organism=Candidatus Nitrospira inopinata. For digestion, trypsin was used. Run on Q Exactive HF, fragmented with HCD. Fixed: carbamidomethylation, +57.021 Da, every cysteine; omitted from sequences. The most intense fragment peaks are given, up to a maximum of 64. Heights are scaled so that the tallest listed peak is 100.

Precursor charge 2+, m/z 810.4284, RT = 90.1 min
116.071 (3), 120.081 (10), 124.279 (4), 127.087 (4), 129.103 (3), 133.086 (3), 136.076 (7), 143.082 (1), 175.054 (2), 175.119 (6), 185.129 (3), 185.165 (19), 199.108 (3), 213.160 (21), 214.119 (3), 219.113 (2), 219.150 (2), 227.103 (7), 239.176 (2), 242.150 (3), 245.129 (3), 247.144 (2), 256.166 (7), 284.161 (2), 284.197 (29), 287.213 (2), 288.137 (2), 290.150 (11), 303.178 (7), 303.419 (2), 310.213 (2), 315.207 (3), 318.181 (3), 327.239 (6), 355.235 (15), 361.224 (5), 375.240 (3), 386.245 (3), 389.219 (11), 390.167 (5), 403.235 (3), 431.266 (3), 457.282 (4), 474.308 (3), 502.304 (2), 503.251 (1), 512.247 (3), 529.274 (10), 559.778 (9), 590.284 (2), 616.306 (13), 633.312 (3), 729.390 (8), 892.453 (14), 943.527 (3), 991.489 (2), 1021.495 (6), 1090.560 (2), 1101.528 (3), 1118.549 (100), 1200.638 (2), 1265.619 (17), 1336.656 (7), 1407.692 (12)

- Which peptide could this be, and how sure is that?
  - VIAAFPEYLSPEQR: almost certain

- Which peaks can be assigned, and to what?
    175.119 y_1+
  303.178 y_2+
  529.274 y_4+
  616.306 y_5+
  729.390 y_6+
  892.453 y_7+
  1021.495 y_8+
  1118.549 y_9+
  559.778 y_9++
  1265.619 y_10+
  633.312 y_10++
  1336.656 y_11+
  1407.692 y_12+
  213.160 b_2+
  284.197 b_3+
  355.235 b_4+
  502.304 b_5+
  512.247 y_4-NH3+
  1101.528 y_9-NH3+
  185.165 a_2+
  327.239 a_4+
  474.308 a_5+
  143.082 internal AA
  185.129 internal IA
  199.108 internal PE-CO
  219.113 internal AF
  227.103 internal PE
  245.129 internal FP
  256.166 internal IAA
  290.150 internal AAF
  390.167 internal PEY
  403.235 internal IAAF
  503.251 internal PEYL
  590.284 internal PEYLS
  120.081 immonium F
  136.076 immonium Y

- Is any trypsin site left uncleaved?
  No, none.

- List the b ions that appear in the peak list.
  b2, b3, b4 and b5.